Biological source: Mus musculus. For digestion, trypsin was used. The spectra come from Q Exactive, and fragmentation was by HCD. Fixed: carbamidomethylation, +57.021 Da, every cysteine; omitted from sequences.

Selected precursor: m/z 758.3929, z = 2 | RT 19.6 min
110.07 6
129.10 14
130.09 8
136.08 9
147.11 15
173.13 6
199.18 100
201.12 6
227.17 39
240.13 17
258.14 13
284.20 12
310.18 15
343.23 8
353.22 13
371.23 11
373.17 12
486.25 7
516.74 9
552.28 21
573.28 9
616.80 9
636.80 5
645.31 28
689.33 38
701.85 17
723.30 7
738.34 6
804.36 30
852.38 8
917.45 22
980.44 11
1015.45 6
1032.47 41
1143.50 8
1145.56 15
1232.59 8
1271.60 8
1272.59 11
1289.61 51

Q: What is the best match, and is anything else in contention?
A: LLGSLDIDHNQYK, very strong, 99%

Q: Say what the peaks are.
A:
* 110.07 = immonium H
* 129.10 = y1-H2O+
* 130.09 = y1-NH3+
* 136.08 = immonium Y
* 147.11 = y1+
* 173.13 = SL-CO internal
* 199.18 = a2+
* 201.12 = SL internal
* 227.17 = b2+
* 240.13 = LGS-H2O internal
* 258.14 = LGS internal
* 284.20 = b3+
* 310.18 = y2+
* 343.23 = a4+
* 353.22 = b4-H2O+
* 371.23 = b4+
* 373.17 = GSLD internal
* 516.74 = y8++
* 552.28 = y4+
* 573.28 = y9++
* 616.80 = y10++
* 636.80 = y11-NH3++
* 645.31 = y11++
* 689.33 = y5+
* 701.85 = y12++
* 804.36 = y6+
* 917.45 = y7+
* 1015.45 = y8-NH3+
* 1032.47 = y8+
* 1145.56 = y9+
* 1232.59 = y10+
* 1271.60 = y11-H2O+
* 1272.59 = y11-NH3+
* 1289.61 = y11+

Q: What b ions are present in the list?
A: b2, b3 and b4.